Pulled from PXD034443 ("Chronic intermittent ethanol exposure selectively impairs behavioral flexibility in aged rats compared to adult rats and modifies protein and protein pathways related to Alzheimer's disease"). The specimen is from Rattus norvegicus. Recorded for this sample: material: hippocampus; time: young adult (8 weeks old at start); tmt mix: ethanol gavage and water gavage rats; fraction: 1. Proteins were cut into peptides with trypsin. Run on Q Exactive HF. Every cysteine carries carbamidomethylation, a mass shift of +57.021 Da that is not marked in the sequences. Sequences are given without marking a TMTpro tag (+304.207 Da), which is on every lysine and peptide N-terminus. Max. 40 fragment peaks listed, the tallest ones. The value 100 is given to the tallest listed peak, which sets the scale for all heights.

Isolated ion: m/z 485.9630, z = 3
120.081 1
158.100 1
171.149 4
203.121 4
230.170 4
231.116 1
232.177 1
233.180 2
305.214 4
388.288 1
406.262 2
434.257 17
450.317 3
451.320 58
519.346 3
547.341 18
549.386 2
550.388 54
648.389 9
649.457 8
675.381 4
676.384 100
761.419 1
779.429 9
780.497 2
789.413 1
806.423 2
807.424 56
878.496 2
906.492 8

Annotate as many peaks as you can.
203.12: int MV-CO
231.12: int MV
305.21: intact tag
406.26: a1
434.26: b1
451.32: y1
519.35: a2
547.34: b2
550.39: y2
648.39: a3
649.46: y3
676.38: b3
779.43: a4
780.50: y4
789.41: b4-H2O
807.42: b4
878.50: a5
906.49: b5

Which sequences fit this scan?
ELEMVVK (confidence 99%)

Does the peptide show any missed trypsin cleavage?
None were missed.

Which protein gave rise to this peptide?
Ephexin-1 (Ngef, Q5BKC9), residues 437 to 443.

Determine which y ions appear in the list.
y1, y2, y3 and y4.